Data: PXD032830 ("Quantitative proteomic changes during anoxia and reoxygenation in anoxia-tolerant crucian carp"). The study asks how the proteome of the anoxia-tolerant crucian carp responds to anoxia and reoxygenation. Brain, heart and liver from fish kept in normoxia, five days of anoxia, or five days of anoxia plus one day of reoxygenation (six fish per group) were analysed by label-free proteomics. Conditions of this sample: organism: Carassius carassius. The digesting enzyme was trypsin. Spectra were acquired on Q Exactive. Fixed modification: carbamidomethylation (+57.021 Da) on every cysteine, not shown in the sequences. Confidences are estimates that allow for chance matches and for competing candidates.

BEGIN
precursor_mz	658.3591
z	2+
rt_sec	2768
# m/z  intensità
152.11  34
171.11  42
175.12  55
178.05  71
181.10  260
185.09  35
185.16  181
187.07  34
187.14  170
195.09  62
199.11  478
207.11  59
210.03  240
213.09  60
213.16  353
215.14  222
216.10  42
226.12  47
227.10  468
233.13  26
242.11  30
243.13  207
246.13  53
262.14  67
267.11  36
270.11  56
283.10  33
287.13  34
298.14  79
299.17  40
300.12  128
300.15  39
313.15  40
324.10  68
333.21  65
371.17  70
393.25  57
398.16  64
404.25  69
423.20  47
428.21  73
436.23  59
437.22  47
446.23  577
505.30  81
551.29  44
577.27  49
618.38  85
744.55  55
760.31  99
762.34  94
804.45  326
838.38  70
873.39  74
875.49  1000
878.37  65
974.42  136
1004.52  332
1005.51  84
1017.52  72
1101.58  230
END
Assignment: LTPEAGEITASVK
P(correct): 99%
Residues whose order the peaks leave open: L1-T2, G6-E7, S11-K13
Peaks accounted for:
m/z 187.14: a2
m/z 215.14: b2
m/z 298.14: int(PEA)
m/z 333.21: y3
m/z 404.25: y4
m/z 505.30: y5
m/z 551.29: y11++
m/z 618.38: y6
m/z 804.45: y8
m/z 875.49: y9
m/z 1004.52: y10
m/z 1101.58: y11